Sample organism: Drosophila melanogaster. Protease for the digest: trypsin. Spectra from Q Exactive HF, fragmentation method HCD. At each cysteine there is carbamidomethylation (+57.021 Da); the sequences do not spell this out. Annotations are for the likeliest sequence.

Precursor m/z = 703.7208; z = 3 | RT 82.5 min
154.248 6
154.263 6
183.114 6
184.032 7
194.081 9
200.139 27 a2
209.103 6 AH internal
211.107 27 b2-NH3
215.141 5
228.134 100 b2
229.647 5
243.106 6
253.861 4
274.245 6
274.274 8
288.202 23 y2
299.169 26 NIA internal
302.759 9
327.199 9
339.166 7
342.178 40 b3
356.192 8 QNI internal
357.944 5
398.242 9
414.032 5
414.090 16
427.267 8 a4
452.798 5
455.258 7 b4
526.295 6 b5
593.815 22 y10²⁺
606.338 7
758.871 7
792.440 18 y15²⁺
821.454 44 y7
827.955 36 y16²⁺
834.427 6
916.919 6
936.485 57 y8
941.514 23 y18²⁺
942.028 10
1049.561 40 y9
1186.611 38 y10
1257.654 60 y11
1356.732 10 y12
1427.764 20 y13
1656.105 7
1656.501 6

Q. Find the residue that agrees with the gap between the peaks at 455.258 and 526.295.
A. Measured gap 71.037 versus residue mass 71.037: a match to alanine (A).

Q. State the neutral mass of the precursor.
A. Taking the proton mass 1.00728 off the m/z and then multiplying by 3 gives 2108.141 Da.

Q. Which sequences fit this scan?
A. VQNIAGVAVAHIN[Deamidated]GFISELR
ID confidence: secure, 99%
Close rivals: n/a

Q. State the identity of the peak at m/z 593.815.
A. Peak at m/z 593.815, assigned y10²⁺: the last 10 residues (HINGFISELR), charge 2+.

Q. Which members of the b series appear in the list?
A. b2, b3, b4 and b5.

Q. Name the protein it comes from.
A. Reticulon-like protein (Rtnl1, E1JHT6), residues 494 to 513; the same sequence is also encoded elsewhere (other genes: 2).

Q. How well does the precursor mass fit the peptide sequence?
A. Against the calculated m/z of 703.7199, the error is +1.3 ppm.